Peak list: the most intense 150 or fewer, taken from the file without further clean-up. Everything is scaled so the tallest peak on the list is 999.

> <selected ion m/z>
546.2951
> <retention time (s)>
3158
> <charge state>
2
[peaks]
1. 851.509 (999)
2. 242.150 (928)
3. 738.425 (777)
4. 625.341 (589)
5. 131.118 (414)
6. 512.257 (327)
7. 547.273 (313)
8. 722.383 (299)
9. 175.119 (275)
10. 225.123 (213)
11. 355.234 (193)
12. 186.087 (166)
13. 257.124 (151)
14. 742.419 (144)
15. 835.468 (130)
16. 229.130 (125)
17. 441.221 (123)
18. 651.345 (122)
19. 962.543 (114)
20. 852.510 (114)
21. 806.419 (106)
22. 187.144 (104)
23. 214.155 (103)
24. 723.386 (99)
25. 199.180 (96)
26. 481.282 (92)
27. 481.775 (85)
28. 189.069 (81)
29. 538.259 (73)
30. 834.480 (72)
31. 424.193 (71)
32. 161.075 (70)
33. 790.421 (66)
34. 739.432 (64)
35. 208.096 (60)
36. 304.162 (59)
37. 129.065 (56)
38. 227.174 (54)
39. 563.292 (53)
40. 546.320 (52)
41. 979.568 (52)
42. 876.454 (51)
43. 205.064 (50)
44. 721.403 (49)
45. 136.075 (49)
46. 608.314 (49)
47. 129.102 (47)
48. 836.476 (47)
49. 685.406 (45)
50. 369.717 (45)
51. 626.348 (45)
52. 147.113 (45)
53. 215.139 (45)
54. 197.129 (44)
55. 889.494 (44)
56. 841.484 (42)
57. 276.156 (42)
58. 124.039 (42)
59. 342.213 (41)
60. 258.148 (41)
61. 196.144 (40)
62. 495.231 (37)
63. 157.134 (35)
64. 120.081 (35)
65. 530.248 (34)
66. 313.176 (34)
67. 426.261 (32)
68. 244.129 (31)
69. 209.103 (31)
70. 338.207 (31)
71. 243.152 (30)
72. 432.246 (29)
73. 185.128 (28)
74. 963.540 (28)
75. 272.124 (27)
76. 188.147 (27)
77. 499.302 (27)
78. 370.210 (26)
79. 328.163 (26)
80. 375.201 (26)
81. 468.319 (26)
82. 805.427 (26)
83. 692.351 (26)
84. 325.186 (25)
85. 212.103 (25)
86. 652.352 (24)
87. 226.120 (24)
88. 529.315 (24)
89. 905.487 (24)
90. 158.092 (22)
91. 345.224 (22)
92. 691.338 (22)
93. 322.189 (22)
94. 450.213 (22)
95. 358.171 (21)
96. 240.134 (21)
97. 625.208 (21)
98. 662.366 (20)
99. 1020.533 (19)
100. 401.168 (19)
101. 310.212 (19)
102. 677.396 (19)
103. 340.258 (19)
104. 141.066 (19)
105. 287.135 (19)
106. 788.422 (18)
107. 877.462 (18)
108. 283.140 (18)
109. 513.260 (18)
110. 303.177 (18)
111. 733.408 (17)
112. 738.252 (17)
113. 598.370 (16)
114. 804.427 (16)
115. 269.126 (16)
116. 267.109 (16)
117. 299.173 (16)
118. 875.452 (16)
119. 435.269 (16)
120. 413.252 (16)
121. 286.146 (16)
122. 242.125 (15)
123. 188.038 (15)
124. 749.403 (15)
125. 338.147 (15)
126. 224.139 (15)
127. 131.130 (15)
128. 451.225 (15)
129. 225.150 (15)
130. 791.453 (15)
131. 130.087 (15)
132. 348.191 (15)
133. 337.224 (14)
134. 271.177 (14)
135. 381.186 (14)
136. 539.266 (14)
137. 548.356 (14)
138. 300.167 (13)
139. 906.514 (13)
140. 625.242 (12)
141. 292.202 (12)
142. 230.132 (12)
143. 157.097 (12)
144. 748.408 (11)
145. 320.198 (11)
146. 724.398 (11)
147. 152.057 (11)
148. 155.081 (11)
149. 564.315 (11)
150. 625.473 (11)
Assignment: AGGAIALYAER
Match confidence: 0.99
Runners-up: -
Mods: none | Formula: C48H78N14O15 | Theoretical neutral mass: 1090.5771 Da | Explained intensity: 18% | Species: Cupriavidus metallidurans | Observed mass: 1090.576 Da | Residues whose order the peaks leave open: none
Annotated peaks:
722.383,y6+
175.119,y1+
186.087,b3+
257.124,b4+
835.468,y7+
229.130,a4+
651.345,y5+
723.386,y6+ isotope
538.259,y4+
304.162,y2+
129.065,b2+
136.075,immonium Y
836.476,y7+ isotope
342.213,a5+
370.210,b5+
375.201,y3+
652.352,y5+ isotope
158.092,a3+
358.171,y3-NH3+
1020.533,y10+
287.135,y2-NH3+
788.422,b9+
286.146,y2-H2O+
539.266,y4+ isotope
906.514,y8+
230.132,a4+ isotope

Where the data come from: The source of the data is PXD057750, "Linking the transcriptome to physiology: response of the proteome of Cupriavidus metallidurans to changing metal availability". The sample was prepared from Cupriavidus metallidurans CH34. Sample details: medium: Tris-buffered mineral salt medium with sodium gluconate. For digestion, trypsin was used. The instrument in this experiment was Orbitrap Exploris 480; ions were fragmented by HCD.